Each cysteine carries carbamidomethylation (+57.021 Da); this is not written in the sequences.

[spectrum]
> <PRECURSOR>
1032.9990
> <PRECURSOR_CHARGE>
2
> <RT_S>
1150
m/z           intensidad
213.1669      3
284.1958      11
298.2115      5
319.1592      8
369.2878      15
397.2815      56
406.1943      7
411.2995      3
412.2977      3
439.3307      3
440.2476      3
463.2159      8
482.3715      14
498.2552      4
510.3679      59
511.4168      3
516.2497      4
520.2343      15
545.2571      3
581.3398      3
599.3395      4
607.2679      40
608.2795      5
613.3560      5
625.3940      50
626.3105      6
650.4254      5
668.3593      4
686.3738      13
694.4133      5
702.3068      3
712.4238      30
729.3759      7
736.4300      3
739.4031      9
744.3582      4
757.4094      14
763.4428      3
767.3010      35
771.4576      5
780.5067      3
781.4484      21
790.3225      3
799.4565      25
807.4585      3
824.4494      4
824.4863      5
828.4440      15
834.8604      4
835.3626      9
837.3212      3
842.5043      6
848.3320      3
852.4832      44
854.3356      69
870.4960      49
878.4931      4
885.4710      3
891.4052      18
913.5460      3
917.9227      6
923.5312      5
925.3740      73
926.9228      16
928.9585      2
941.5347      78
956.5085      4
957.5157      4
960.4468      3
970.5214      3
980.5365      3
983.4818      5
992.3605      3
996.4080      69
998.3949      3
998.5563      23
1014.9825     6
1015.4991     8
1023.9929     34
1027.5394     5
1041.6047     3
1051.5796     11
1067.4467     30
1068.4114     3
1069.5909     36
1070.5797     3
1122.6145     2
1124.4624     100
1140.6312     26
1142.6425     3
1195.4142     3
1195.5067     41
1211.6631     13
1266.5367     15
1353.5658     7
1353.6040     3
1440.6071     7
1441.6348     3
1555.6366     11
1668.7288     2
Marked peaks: y3 +DGK at 319.16 | y4 +S at 406.19 | y5 +G at 463.22 | y6 +G at 520.23 | y7 +S at 607.27 | y8 +C at 767.30 | y9 +S at 854.34 | y10 +A at 925.37 | y11 +A at 996.41 | y12 +A at 1067.45 | y13 +G at 1124.46 | y14 +A at 1195.51 | y15 +A at 1266.54 | y16 +S at 1353.57 | y17 +S at 1440.61 | y18 +D at 1555.64 | y19 +I at 1668.73 | y19(2+) at 834.86 | y20(2+) +L at 891.41 | y21(2+) +A at 926.92 | b3 +VLA at 284.20 | b4 +L at 397.28 | b5 +I at 510.37 | b6 +D at 625.39 | b7 +S at 712.42 | b8 +S at 799.46 | b9 +A at 870.50 | b10 +A at 941.53 | b11 +G at 998.56 | b12 +A at 1069.59 | b13 +A at 1140.63 | b14 +A at 1211.66 | y21-H2O(2+) at 917.92 | b7-H2O at 694.41 | b8-H2O at 781.45 | b9-H2O at 852.48 | b10-H2O at 923.53 | b11-H2O at 980.54 | b12-H2O at 1051.58 | b13-H2O at 1122.61 | a4 at 369.29 | a5 at 482.37 | a9 at 842.50 | parent-H2O(2+) at 1023.99 | internal LAL at 298.21 | internal LALI at 411.30
Assignment: VLALIDSSAAGAAASCSGGSDGK 99%
Precursor mass error: +2.0 ppm
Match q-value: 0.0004
Neutral mass: 2063.983 Da

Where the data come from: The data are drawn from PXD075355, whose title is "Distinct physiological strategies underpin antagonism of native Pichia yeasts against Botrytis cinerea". The study's record names Pichia kudriavzevii and Pichia kluyveri. Sample conditions: material: cells from culture; treatment: mono-culture. enzyme=trypsin. Analysis was carried out on timsTOF Pro.